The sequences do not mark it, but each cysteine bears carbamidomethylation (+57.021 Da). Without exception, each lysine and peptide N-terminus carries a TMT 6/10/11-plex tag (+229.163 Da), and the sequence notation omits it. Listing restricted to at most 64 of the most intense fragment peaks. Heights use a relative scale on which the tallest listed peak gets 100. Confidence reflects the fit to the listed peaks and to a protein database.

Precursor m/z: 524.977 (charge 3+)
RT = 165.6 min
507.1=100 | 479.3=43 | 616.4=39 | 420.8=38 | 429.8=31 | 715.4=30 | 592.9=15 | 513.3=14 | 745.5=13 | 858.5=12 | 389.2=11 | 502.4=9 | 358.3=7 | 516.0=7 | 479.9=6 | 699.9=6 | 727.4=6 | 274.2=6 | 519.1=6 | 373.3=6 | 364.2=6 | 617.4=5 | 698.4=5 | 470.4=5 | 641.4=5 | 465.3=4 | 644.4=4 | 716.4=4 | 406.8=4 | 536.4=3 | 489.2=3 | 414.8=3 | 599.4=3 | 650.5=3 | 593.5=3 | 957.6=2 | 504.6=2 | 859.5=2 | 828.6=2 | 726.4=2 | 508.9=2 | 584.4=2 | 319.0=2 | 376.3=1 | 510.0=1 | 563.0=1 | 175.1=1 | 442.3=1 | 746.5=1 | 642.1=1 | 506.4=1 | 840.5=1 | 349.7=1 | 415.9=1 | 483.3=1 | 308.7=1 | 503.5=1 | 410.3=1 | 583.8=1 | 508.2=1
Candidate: TLAETLVNLDVR
Confidence: confident
Competing matches: -
Elemental formula: C66[13C]4H122N17[15N]O22; Explained intensity: 64%; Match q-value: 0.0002; Precursor neutral mass: 1571.909 Da
Explained peaks: 274.2 -> y2, 358.3 -> y6++, 389.2 -> y3, 414.8 -> y7++, 420.8 -> b6-H2O++, 429.8 -> b6++, 465.3 -> y8++, 470.4 -> b7-H2O++, 479.3 -> b7++, 502.4 -> y4, 503.5 -> y4 13C, 536.4 -> b8++, 592.9 -> b9++, 599.4 -> y5-NH3, 616.4 -> y5, 617.4 -> y5 13C, 641.4 -> b10-H2O++, 644.4 -> b4, 650.5 -> b10++, 698.4 -> y6-NH3, 699.9 -> b11++, 715.4 -> y6, 716.4 -> y6 13C, 727.4 -> b5-H2O, 745.5 -> b5, 746.5 -> b5 13C, 828.6 -> y7, 858.5 -> b6, 859.5 -> b6 13C, 957.6 -> b7

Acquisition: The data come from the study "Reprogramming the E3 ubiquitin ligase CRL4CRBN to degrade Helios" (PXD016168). In terms of species, the sample is from Homo sapiens. Recorded for this sample: run type: fraction series; strain: Jurkat; material: cells; health: T-cell acute lymphoblastic leukemia cell line; time: 4 hours; tmt channels: vehicle (DMSO) x3, ALV1 1 µM, ALV2 1 µM; fraction: 7. The peptides come from proteins digested with trypsin. How were the spectra acquired? On Orbitrap Fusion Lumos, using CID. Fragment masses are of low resolution, good to about 0.5 m/z.